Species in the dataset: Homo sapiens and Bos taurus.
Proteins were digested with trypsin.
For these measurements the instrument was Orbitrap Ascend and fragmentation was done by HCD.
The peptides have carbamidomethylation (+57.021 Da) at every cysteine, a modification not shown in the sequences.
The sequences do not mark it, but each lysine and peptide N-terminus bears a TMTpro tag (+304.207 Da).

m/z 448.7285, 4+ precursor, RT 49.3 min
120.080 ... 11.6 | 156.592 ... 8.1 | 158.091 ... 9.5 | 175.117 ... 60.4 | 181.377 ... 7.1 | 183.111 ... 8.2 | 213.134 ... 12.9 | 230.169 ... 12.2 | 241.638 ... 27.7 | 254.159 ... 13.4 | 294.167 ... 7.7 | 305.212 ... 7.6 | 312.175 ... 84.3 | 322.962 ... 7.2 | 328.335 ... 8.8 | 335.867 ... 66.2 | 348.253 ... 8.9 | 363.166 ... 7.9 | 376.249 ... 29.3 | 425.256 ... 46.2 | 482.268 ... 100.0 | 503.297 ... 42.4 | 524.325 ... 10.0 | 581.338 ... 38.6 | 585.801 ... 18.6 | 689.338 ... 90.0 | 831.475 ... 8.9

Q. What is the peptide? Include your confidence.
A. AES[Phospho]DPRLDVLHR, firm

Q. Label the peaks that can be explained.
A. 156.592 (y2(2+)); 158.091 (y1-17); 175.117 (y1); 213.134 (y3(2+)); 254.159 (internal-PR); 294.167 (y2-18); 305.212 (tag ion); 312.175 (y2); 335.867 (y8(3+)); 348.253 (a1); 376.249 (b1); 425.256 (y3); 482.268 (internal-DPRL); 503.297 (y8(2+)); 524.325 (y4); 581.338 (internal-PRLDV); 585.801 (b8-98(2+)); 689.338 (b4-98)

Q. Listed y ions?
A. y1, y2, y3, y4 and y8.

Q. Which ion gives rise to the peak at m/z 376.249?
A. m/z 376.249 is b1: the first residue (A), charge 1+.